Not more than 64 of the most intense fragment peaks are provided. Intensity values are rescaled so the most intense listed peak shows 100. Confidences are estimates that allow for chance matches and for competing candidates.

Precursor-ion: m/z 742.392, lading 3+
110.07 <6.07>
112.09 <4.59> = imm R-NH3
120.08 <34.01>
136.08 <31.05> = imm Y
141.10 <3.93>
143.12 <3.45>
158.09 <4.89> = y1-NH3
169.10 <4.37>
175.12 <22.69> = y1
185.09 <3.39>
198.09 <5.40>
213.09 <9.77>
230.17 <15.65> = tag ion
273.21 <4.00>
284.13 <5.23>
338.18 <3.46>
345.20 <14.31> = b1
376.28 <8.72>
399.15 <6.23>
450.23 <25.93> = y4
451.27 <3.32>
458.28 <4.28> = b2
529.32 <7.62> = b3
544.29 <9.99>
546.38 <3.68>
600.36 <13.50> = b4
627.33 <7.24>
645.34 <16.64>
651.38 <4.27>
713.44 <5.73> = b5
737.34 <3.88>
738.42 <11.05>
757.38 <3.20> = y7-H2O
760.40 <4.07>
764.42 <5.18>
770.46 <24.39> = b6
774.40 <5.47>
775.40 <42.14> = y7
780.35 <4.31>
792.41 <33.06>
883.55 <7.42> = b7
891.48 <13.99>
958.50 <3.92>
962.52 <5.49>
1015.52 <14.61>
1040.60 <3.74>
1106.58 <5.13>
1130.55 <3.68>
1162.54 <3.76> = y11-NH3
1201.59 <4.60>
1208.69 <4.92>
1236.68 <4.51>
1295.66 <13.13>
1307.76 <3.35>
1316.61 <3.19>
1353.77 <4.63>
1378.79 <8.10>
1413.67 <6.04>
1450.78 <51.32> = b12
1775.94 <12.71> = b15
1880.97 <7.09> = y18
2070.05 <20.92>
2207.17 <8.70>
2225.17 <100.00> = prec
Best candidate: (tmt)-DIAALGIYPAVDPLDSTSR plus a sodium ion in place of a proton (+21.982 Da), site not determined (confidence 0.90)
Protein: ATP synthase subunit beta (atpD, Q0K5M7); Location: 331-349; Protein's organism: Cupriavidus necator; Neutral mass: 2224.154 Da

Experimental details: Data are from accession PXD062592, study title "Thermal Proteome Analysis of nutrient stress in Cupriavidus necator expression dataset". Organism of origin: Cupriavidus necator H16. The sample: strain: H16; material: cells. The proteins underwent trypsin digestion. Note that the instrument was Q Exactive. Fragments with a clear isotope pattern were recalculated as singly charged ions.